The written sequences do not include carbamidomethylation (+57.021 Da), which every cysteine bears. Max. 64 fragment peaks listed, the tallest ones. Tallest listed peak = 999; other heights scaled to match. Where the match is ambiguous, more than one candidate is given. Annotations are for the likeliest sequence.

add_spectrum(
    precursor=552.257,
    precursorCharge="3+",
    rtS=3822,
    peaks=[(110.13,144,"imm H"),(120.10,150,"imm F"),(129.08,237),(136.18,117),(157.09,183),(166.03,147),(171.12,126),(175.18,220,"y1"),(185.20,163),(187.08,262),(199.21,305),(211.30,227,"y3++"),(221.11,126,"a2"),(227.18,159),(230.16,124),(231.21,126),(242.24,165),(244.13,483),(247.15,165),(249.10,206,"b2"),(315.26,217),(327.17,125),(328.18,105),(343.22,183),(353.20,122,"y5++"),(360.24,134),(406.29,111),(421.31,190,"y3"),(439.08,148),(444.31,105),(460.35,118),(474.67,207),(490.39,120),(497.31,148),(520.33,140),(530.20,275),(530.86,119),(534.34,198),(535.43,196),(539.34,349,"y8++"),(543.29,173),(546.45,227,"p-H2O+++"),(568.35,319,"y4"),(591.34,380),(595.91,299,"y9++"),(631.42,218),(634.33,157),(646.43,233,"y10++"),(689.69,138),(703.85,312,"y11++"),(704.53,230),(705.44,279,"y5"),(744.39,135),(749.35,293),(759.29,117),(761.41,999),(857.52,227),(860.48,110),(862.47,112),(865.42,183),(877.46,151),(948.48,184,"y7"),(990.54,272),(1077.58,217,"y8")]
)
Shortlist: {"M(ox)TDTIENEHFFVR": "confident"}
PTMs: oxidation on M1
Formula: C72H107N19O24S
Theoretical neutral mass: 1653.7457 Da
Cleavages seen: 9 of 12
Precursor neutral mass: 1653.749 Da
Stretches of unproven order: M1-T2, N7-E8, F11-V12

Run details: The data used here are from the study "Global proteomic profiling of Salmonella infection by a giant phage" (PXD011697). Source species: Salmonella phage SPN3US. Sample details: material: cells; medium: M9CA medium with glucose. Protein digestion was performed with trypsin. Mass spectrometer used: Orbitrap Fusion Lumos. Fragment m/z values are accurate only to about 0.5.